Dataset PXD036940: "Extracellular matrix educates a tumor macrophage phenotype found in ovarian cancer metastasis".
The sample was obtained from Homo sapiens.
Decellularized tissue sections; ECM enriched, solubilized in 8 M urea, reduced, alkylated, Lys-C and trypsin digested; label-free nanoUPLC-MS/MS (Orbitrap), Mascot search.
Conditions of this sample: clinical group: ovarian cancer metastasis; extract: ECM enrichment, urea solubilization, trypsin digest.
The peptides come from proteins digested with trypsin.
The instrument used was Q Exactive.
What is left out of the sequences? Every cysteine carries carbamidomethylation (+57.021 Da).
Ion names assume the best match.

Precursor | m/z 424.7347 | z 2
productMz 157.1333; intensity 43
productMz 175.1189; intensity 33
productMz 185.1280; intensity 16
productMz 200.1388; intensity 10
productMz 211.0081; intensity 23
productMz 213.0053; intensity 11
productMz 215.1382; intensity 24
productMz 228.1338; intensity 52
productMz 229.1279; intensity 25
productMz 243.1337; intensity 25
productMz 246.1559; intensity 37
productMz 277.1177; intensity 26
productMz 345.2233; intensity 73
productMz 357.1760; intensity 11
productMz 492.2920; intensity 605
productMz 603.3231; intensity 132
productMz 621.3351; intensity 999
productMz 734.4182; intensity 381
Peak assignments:
175.1189 → y1
246.1559 → y2
345.2233 → y3
492.2920 → y4
621.3351 → y5
734.4182 → y6
228.1338 → b2
357.1760 → b3
229.1279 → y2-17
200.1388 → a2
215.1382 → LE-28 internal
243.1337 → LE internal
277.1177 → EF internal
Possible sequences:
1) (carb)-ALEFVAR [0.85]
Modifications: carbamylation on the N-terminus | Precursor error: -0.4 ppm | Explained intensity: 91% | Bonds covered: 6 of 6 | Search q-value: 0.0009 | Observed mass: 847.455 Da | Residues the ladder does not order: none